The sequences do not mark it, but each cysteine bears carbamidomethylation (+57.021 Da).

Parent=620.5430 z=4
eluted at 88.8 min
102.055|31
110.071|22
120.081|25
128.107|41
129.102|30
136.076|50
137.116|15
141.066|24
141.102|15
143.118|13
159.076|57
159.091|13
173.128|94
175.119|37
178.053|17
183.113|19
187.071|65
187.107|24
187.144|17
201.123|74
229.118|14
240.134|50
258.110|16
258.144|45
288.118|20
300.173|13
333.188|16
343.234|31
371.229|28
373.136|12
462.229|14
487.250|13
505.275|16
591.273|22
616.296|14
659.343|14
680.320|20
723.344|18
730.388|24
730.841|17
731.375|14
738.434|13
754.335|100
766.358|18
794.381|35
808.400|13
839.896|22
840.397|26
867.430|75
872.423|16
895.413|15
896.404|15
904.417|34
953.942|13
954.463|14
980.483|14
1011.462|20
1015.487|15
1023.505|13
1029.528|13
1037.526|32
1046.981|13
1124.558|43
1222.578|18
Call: VTGEADVEFATHEEAVAAM(+15.99)SKDR, very strong, 99%
Mods: oxidation on M19 | Chemical formula: C103H163N29O40S | Calculated mass: 2478.1333 Da | Precursor mass error: +3.9 ppm | Bond coverage: 15 of 22 | Precursor neutral mass: 2478.143 Da | Order taken from the database: V1-T2, E13-V16, A18-M19, S20-D22
Fragment ions:
102.055: imm E
110.071: imm H
120.081: imm F
173.128: a2+
175.119: y1+
183.113: b2-H2O+
201.123: b2+
240.134: b3-H2O+
258.110: internal-GEA
258.144: b3+
288.118: internal-TGE
373.136: internal-GEAD
505.275: y4+
659.343: y6-CH4SO+
680.320: y12++
723.344: y6+
730.388: y7-CH4SO+
730.841: y13++
766.358: y14++
794.381: y7+
839.896: y15++
840.397: y15++ isotope
872.423: y16-CH4SO++
895.413: y16-H2O++
904.417: y16++
953.942: y17++
1011.462: y18++
1029.528: y10-CH4SO+
1046.981: y19++
1222.578: y11+

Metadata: Biological source: Homo sapiens. The sample: material: breast tumour tissue (FFPE) spiked with super-SILAC mix. Protease used: trypsin. The fragments were produced by HCD.